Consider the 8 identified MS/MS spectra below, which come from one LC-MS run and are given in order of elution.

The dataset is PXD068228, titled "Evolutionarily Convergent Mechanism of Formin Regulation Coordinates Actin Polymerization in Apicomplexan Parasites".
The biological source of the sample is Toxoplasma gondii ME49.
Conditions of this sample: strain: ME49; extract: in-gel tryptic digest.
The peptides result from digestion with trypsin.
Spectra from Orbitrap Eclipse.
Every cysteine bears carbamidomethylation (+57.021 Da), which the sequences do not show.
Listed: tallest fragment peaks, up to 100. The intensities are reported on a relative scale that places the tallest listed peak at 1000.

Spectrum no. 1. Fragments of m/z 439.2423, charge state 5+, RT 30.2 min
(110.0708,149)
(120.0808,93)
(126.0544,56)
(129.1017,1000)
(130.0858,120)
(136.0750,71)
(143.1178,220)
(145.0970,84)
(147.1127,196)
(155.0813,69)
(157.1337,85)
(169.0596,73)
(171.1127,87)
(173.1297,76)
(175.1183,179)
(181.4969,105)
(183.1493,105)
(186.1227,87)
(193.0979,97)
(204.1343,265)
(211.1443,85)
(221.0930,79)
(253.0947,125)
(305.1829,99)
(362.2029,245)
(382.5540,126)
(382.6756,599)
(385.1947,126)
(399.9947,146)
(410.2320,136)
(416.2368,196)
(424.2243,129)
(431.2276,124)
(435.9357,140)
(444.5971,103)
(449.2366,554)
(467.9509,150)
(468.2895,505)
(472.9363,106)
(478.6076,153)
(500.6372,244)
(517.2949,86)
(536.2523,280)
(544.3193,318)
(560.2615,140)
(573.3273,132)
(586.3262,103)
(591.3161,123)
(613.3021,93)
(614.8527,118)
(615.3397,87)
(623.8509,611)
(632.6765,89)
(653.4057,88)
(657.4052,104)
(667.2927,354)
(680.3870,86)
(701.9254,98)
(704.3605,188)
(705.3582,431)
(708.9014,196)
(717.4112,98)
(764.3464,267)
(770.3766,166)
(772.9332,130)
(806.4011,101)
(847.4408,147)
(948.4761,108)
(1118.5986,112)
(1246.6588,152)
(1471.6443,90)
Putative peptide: GIKPILDRHDTIGQAQSGTGK
Match confidence: very high
Order not shown by the fragments: G1-I2, K3-D10, A15-Q16
Annotated peaks:
110.0708	Imm-H
129.1017	y1-H2O+
130.0858	y1-NH3+
143.1178	a2+
147.1127	y1+
171.1127	b2+
186.1227	y2-H2O+
204.1343	y2+
305.1829	y3+
362.2029	y4+
382.5540	b10+++
416.2368	b11+++
431.2276	y5-H2O+
449.2366	y5+
472.9363	b13+++
560.2615	y6-NH3+
573.3273	b10++
614.8527	b11-H2O++
615.3397	b11-NH3++
623.8509	b11++
680.3870	b12++
708.9014	b13++
772.9332	b14++

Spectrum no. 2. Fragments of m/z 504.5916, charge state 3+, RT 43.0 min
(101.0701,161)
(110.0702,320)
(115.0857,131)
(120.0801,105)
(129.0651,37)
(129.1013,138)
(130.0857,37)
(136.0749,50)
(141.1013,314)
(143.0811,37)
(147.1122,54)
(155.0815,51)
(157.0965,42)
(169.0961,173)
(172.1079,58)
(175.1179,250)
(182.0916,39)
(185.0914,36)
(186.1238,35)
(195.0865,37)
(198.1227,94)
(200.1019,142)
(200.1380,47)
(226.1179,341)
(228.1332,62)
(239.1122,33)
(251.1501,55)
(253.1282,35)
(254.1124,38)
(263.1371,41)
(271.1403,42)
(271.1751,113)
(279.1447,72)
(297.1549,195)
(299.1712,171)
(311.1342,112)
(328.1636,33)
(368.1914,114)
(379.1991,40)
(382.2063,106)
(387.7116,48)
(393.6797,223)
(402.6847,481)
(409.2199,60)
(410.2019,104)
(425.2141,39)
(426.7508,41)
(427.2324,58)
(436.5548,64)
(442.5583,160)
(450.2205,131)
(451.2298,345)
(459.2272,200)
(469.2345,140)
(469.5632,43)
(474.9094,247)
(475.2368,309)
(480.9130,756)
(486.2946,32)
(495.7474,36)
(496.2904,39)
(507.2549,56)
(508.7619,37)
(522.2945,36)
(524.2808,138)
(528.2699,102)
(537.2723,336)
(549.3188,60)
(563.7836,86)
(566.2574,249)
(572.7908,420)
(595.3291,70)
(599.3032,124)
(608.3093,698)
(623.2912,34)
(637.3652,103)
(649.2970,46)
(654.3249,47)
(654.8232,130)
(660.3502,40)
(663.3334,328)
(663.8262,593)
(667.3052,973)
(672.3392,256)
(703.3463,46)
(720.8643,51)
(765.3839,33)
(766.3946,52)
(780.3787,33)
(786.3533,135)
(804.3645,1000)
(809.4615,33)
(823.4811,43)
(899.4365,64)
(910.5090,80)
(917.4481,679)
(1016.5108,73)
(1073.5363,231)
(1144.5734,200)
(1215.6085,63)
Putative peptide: APQAAGVIHTDFER
Match confidence: very high
Order not shown by the fragments: F12-E13
Annotated peaks:
101.0701	Imm-Q
110.0702	Imm-H
115.0857	int. AA-CO
120.0801	Imm-F
129.0651	int. AG
129.1013	int. GV-CO
141.1013	a2+
143.0811	int. AA
157.0965	int. GV
169.0961	b2+
172.1079	int. QA-CO
175.1179	y1+
200.1019	int. QA
226.1179	y3++
228.1332	int. AGV
239.1122	int. HT
251.1501	int. IH
271.1403	int. QAA
279.1447	b3-H2O+
297.1549	b3+
299.1712	int. AAGV
328.1636	int. QAAG
368.1914	b4+
393.6797	y6-H2O++
402.6847	y6++
425.2141	int. PQAAG
450.2205	y7-H2O++
451.2298	y3+
459.2272	y7++
480.9130	y13+++
508.7619	y8++
524.2808	int. PQAAGV
528.2699	y9-H2O++
537.2723	y9++
563.7836	y10-H2O++
566.2574	y4+
572.7908	y10++
599.3032	y11-H2O++
608.3093	y11++
649.2970	y5-H2O+
663.3334	y12-H2O++
663.8262	y12-NH3++
667.3052	y5+
672.3392	y12++
720.8643	y13++
786.3533	y6-H2O+
804.3645	y6+
899.4365	y7-H2O+
917.4481	y7+
1016.5108	y8+
1073.5363	y9+
1144.5734	y10+
1215.6085	y11+

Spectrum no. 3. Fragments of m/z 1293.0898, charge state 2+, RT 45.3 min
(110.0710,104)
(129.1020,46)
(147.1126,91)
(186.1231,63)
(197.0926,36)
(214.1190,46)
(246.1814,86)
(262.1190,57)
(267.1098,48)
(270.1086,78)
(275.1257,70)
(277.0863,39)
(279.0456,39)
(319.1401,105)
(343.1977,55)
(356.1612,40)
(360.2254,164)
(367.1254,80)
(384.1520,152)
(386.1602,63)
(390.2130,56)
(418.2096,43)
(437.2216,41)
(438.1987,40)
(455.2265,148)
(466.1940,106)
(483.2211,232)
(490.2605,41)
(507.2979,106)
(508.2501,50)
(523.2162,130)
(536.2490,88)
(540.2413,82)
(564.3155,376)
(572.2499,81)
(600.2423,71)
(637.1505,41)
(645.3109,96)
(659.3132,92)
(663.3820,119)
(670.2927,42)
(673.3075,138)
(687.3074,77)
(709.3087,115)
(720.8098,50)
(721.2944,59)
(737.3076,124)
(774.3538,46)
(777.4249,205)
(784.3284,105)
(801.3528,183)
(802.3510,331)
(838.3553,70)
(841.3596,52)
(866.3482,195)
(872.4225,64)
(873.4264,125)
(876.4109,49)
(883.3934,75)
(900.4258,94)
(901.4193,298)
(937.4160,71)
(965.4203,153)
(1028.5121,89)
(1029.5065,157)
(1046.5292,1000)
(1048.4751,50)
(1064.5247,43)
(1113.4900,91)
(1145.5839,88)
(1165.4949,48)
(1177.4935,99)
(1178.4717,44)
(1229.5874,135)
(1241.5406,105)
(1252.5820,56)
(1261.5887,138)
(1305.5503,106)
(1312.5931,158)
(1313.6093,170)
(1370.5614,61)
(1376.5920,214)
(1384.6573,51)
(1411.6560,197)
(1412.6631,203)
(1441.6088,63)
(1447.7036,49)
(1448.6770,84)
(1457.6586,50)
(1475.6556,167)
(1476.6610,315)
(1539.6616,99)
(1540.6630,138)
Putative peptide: SVEM[Oxidation]HHEVM[Oxidation]EQAVPGDNVGFNVK
Match confidence: very high
Order not shown by the fragments: S1-H5, M9-A12, P14-D16
Annotated peaks:
110.0710	Imm-H
129.1020	y1-H2O+
147.1126	y1+
246.1814	y2+
270.1086	int. PGD
319.1401	int. GFN
343.1977	y3-NH3+
360.2254	y3+
384.1520	int. PGDN
418.2096	int. NVGF
483.2211	int. PGDNV
490.2605	y4-NH3+
507.2979	y4+
536.2490	b5-CH4SO+
540.2413	int. PGDNVG
564.3155	y5+
572.2499	a5+
600.2423	b5+
663.3820	y6+
673.3075	b6-CH4SO+
709.3087	a6+
720.8098	b12++
737.3076	b6+
777.4249	y7+
802.3510	b7-CH4SO+
838.3553	b15-H2O++
866.3482	b7+
901.4193	b8-CH4SO+
937.4160	a8+
965.4203	b8+
1028.5121	y10-H2O+
1029.5065	y10-NH3+
1046.5292	y10+
1113.4900	b20++
1145.5839	y11+
1177.4935	b10-CH4SO+
1305.5503	b11-CH4SO+
1376.5920	b12-CH4SO+
1475.6556	b13-CH4SO+
1539.6616	b13+
1540.6630	b13+ iso1

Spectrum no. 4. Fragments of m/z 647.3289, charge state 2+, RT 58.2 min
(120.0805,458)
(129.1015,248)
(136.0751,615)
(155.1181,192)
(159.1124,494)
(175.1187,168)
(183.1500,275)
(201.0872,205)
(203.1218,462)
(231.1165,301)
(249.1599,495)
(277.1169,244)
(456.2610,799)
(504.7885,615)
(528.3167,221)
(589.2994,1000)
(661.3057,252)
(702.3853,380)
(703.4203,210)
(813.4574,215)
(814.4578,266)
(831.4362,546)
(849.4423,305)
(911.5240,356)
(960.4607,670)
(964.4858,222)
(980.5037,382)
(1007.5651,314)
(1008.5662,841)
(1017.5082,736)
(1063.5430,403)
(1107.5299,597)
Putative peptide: VMVDFSSPNVAK
Match confidence: high
Order not shown by the fragments: V1-M2, P8-K12
Annotated peaks:
120.0805	Imm-F
129.1015	y1-H2O+
203.1218	a2+
231.1165	b2+
528.3167	y5+
661.3057	b6-H2O+
702.3853	y7+
831.4362	y8-H2O+
849.4423	y8+
964.4858	y9+
1063.5430	y10+

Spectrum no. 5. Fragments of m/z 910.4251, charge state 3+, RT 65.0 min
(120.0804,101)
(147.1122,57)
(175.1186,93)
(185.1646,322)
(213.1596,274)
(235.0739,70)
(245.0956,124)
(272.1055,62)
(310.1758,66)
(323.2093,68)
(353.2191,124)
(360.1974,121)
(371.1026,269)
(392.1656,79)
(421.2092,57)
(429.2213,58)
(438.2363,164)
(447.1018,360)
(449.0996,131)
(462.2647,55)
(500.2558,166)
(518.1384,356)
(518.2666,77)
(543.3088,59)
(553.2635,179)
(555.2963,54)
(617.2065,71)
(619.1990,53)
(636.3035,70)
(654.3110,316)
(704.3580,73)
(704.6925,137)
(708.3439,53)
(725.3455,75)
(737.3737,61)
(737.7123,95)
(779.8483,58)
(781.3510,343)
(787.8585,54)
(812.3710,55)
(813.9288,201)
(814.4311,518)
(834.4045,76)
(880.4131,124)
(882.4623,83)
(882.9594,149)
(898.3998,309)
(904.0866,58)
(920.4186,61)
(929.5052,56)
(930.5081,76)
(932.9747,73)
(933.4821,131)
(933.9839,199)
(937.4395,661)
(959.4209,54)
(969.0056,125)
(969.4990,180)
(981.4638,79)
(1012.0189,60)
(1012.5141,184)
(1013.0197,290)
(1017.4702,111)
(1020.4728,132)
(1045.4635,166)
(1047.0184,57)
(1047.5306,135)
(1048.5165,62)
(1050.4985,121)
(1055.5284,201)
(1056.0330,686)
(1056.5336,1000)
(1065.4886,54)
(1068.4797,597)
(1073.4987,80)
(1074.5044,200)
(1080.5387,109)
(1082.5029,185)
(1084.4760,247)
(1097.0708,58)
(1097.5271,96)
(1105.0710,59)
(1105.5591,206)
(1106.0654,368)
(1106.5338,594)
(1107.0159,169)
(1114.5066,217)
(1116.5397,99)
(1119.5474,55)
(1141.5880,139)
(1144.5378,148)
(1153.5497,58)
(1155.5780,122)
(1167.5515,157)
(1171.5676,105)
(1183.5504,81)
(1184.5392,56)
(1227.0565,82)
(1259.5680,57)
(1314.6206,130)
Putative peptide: VIM[Oxidation]SAPPKDDTPM[Oxidation]FVMGVNNDQYK
Match confidence: very high
Order not shown by the fragments: V1-I2, S4-A5, P6-T11, P12-M13
Annotated peaks:
120.0804	Imm-F
147.1122	y1+
185.1646	a2+
213.1596	b2+
310.1758	y2+
323.2093	int. PPK
360.1974	b3+
392.1656	int. PM[Oxidation]F
421.2092	y3-NH3+
429.2213	b4-H2O+
438.2363	y3+
500.2558	b5-H2O+
518.2666	b5+
553.2635	y4+
654.3110	int. PPKDDT
779.8483	y13++
781.3510	y6+
880.4131	y7+
920.4186	y8-NH3+
937.4395	y8+
1068.4797	y9+
1153.5497	b11-H2O+
1167.5515	y10+
1171.5676	b11+
1314.6206	y11+

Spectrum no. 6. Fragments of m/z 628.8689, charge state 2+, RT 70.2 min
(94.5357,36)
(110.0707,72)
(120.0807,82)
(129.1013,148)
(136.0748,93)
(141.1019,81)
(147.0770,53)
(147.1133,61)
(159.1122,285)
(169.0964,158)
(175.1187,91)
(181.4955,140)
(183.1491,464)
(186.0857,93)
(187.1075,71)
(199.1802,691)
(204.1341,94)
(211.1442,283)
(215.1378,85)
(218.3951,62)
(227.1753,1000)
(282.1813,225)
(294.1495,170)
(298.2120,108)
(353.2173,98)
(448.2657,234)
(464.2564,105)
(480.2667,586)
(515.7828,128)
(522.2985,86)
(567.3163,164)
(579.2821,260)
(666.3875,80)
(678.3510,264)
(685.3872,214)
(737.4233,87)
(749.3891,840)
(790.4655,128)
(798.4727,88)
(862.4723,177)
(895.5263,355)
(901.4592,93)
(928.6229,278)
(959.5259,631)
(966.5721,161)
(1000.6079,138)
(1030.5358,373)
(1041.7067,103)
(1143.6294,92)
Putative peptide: LLAPIAVDAVM[Oxidation]K
Match confidence: very high
Order not shown by the fragments: A9-V10
Annotated peaks:
129.1013	y1-H2O+
141.1019	int. AP-CO
147.1133	y1+
169.0964	int. AP
183.1491	int. PI-CO
199.1802	a2+
211.1442	int. PI
227.1753	b2+
282.1813	int. LAP
294.1495	y2+
298.2120	b3+
353.2173	int. APIA
448.2657	y9-CH4SO++
464.2564	y4+
480.2667	y9++
515.7828	y10++
567.3163	int. PIAVDA
579.2821	y5+
678.3510	y6+
685.3872	y7-CH4SO+
749.3891	y7+
798.4727	y8-CH4SO+
862.4723	y8+
895.5263	y9-CH4SO+
959.5259	y9+

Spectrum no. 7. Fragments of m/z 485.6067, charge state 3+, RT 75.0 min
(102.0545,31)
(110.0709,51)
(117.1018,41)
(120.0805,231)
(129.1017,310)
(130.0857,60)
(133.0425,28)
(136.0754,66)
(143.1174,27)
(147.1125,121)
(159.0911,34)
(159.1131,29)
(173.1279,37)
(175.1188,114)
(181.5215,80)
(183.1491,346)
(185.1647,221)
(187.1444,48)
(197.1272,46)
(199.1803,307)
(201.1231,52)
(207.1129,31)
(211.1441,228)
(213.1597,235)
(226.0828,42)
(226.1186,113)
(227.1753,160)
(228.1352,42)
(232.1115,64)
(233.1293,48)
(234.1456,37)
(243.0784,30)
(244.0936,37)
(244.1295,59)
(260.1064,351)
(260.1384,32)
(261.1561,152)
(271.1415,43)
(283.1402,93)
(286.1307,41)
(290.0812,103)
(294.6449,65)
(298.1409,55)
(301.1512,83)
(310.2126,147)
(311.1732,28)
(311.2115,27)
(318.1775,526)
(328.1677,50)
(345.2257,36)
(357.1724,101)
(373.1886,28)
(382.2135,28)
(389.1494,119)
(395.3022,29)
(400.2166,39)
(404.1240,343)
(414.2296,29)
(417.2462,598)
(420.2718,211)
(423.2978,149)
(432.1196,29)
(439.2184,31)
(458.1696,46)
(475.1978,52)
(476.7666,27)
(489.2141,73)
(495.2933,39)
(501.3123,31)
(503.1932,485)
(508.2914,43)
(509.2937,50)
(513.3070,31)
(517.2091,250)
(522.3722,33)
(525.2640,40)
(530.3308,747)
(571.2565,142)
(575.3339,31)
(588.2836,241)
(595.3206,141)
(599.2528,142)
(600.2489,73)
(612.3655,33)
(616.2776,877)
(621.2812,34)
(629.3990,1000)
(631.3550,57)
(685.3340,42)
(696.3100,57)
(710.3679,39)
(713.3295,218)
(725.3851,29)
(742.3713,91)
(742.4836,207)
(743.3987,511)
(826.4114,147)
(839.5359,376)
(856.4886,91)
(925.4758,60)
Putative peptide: VCENIPIVLVGNK
Match confidence: very high
Order not shown by the fragments: V1-C2
Annotated peaks:
102.0545	Imm-E
129.1017	y1-H2O+
130.0857	y1-NH3+
133.0425	Imm-C(cam)
147.1125	y1+
183.1491	int. IP-CO
185.1647	int. IV-CO
211.1441	int. IP
213.1597	int. IV
226.0828	int. EN-H2O
228.1352	int. NI
232.1115	a2+
244.0936	int. EN
244.1295	y2-NH3+
260.1064	b2+
261.1561	y2+
271.1415	int. VGN
290.0812	int. CE
301.1512	y3-NH3+
310.2126	int. PIV
318.1775	y3+
389.1494	b3+
400.2166	y4-NH3+
404.1240	int. CEN
417.2462	y4+
420.2718	y8++
423.2978	int. IPIV
475.1978	a4+
503.1932	b4+
513.3070	y5-NH3+
517.2091	int. CENI
530.3308	y5+
588.2836	a5+
599.2528	b5-NH3+
616.2776	b5+
629.3990	y6+
685.3340	a6+
696.3100	b6-NH3+
713.3295	b6+
742.4836	y7+
826.4114	b7+
839.5359	y8+
925.4758	b8+

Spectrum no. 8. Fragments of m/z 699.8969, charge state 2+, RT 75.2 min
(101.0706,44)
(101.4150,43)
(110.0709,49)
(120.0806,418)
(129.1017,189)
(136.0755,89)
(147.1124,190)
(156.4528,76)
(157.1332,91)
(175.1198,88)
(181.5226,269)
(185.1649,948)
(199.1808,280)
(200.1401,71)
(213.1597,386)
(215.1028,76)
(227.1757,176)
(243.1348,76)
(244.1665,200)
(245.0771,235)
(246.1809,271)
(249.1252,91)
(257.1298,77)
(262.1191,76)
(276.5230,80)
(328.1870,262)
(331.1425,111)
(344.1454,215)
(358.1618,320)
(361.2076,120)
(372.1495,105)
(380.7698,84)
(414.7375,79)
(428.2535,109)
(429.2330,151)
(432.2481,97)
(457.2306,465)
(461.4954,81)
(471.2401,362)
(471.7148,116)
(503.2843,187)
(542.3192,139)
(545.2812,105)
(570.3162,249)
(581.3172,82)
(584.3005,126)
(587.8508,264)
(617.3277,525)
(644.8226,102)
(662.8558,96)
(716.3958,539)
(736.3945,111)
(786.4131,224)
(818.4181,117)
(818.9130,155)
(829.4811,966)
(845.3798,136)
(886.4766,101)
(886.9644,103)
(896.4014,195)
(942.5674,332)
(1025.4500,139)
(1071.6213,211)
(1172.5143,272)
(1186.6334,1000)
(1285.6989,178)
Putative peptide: IVDEILVNAADVK
Match confidence: very high
Order not shown by the fragments: none
Annotated peaks:
129.1017	y1-H2O+
147.1124	y1+
185.1649	a2+
199.1808	int. IL-CO
213.1597	b2+
215.1028	int. VD
227.1757	int. IL
243.1348	int. EI
245.0771	int. DE
246.1809	y2+
328.1870	b3+
344.1454	int. VDE
358.1618	int. DEI
361.2076	y3+
372.1495	int. NAAD
429.2330	a4+
432.2481	y4+
457.2306	b4+
503.2843	y5+
542.3192	a5+
570.3162	b5+
617.3277	y6+
716.3958	y7+
829.4811	y8+
942.5674	y9+
1071.6213	y10+
1186.6334	y11+
1285.6989	y12+